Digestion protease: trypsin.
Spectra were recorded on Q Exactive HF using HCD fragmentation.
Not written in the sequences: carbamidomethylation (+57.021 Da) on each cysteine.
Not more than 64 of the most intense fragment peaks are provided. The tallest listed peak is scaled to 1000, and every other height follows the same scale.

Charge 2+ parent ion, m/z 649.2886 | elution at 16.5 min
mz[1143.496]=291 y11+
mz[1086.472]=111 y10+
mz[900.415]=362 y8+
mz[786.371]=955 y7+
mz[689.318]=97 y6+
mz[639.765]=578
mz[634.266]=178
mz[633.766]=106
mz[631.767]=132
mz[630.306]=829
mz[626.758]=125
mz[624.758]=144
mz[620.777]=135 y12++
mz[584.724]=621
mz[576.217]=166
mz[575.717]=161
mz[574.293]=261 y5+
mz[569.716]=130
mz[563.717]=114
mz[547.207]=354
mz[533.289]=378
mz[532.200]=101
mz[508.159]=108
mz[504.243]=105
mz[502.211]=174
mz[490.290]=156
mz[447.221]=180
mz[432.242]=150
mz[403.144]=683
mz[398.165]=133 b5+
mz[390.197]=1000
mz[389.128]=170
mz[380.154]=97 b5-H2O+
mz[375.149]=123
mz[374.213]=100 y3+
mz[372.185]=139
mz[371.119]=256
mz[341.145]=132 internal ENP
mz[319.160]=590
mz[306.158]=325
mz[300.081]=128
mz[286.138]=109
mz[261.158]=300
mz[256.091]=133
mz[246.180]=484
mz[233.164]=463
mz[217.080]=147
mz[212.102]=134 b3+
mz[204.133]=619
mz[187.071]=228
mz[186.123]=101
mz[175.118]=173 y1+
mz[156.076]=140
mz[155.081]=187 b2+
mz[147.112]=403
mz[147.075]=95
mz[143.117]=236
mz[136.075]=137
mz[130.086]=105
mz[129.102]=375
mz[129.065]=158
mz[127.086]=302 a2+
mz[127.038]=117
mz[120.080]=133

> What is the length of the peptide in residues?
Number of residues: 13.

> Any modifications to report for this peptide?
No.

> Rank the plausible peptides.
GPGGENPDAEAQR (prob. 99%)

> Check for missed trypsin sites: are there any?
No missed sites.

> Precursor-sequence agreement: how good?
Using the theoretical m/z of 649.2920, one obtains an error of -5.2 ppm.